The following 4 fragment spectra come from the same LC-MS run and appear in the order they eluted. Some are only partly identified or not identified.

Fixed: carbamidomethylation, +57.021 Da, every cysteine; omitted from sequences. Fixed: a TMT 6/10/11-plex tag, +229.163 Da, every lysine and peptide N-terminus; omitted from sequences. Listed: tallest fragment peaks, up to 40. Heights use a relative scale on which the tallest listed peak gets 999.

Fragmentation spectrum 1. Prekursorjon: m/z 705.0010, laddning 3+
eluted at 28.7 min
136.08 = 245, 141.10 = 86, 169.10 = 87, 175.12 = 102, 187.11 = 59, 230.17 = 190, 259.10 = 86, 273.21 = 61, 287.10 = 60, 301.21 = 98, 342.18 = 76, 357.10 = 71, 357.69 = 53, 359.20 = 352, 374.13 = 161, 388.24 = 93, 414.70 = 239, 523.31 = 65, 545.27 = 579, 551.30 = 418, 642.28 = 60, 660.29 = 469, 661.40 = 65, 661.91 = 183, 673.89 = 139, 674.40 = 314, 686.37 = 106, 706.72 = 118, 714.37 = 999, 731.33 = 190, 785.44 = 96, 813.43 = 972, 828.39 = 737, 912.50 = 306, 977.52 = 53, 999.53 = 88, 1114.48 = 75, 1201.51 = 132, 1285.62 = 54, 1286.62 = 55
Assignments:
175.12 y1 +R
359.20 y3 +PS
545.27 y5 +GE
660.29 y6 +N(+0.98)
731.33 y7 +A
828.39 y8 +P
414.70 y8(2+)
1114.48 y11 +GND
1201.51 y12 +S
301.21 b1 +A
388.24 b2 +S
551.30 b3 +Y
714.37 b4 +Y
813.43 b5 +V
912.50 b6 +V
999.53 b7 +S
1285.62 b10 +GND
342.18 y3-NH3
642.28 y6-H2O
273.21 a1
523.31 a3
686.37 a4
785.44 a5
141.10 int. PA-CO
169.10 int. PA
187.11 int. VS
259.10 int. SGN
287.10 int. GND
374.13 int. SGND
136.08 Y immonium
230.17 intact tag
1286.62 b10 iso1
Candidate: ASYYVVSGNDPAN(+0.98)GEPSR (confidence 99%)
PTMs: deamidation on N13; Backbone bonds with an ion: 13 of 17; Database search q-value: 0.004; Measured neutral mass: 2111.981 Da

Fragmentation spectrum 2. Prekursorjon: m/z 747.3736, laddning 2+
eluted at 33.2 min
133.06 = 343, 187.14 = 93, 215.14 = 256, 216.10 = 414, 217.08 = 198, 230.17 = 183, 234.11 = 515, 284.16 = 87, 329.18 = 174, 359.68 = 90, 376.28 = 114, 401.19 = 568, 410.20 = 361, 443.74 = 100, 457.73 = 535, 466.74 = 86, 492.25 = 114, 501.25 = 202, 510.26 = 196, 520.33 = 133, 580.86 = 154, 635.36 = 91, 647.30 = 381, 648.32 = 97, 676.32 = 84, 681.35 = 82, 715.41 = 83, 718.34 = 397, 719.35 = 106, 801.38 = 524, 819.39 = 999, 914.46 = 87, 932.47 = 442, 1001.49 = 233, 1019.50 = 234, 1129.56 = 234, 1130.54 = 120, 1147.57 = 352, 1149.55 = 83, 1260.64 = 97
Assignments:
133.06 y1 +N
234.11 y2 +T
647.30 b4
718.34 b5 +A
819.39 b6 +T
932.47 b7 +L
1019.50 b8 +S
1147.57 b9 +Q
1260.64 b10 +I
216.10 y2-H2O
217.08 y2-NH3
329.18 y3-H2O
801.38 b6-H2O
914.46 b7-H2O
1001.49 b8-H2O
1129.56 b9-H2O
1130.54 b9-NH3
187.14 int. TL-CO
215.14 int. TL
230.17 intact tag
Candidate: ACADATLSQITN (confidence 99%)
PTMs: only the fixed ones; Backbone bonds with an ion: 8 of 11; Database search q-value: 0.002; Measured neutral mass: 1492.733 Da

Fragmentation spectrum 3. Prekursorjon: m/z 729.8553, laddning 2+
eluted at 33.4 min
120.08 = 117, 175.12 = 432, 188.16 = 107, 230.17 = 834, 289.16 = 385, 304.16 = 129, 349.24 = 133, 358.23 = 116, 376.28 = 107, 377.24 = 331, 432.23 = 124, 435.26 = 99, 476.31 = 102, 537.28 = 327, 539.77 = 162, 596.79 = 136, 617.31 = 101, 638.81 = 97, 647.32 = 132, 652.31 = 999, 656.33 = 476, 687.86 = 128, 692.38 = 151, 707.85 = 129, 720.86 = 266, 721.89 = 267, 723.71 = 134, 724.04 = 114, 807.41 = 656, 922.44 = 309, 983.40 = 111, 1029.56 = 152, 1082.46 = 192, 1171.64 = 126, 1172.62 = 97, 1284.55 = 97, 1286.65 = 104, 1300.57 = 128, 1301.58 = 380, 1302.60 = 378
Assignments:
537.28 y4
652.31 y5 +D
983.40 y8 +SED
377.24 b1 +F
476.31 b2 +V
692.38 b4 +SE
807.41 b5 +D
922.44 b6 +D
539.77 b7(2+) +R
596.79 b8(2+) +N
647.32 b9(2+) +T
638.81 b9-NH3(2+)
349.24 a1
720.86 precursor-H2O(2+)
120.08 F immonium
230.17 intact tag
Candidate: FVSEDDRNTF (confidence 99%)
PTMs: only the fixed ones; Backbone bonds with an ion: 8 of 9; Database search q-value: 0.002; Measured neutral mass: 1457.696 Da

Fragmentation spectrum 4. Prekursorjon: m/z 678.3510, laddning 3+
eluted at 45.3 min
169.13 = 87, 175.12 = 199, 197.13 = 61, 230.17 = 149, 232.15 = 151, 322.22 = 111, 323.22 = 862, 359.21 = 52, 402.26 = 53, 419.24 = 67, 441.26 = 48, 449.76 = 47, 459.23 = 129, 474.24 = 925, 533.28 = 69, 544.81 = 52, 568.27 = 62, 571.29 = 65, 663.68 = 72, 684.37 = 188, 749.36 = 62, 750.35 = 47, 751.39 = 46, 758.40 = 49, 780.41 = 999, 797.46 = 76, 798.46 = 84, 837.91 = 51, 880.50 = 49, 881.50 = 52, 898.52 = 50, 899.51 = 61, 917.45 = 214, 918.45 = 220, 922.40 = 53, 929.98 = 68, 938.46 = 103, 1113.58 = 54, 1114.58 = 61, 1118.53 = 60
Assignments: none
Candidate: unassigned
Measured neutral mass: 2032.031 Da

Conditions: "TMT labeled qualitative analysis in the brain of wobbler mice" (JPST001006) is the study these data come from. This sample is of Mus musculus origin. The protein sample was treated with trypsin for digestion. Source instrument: Q Exactive.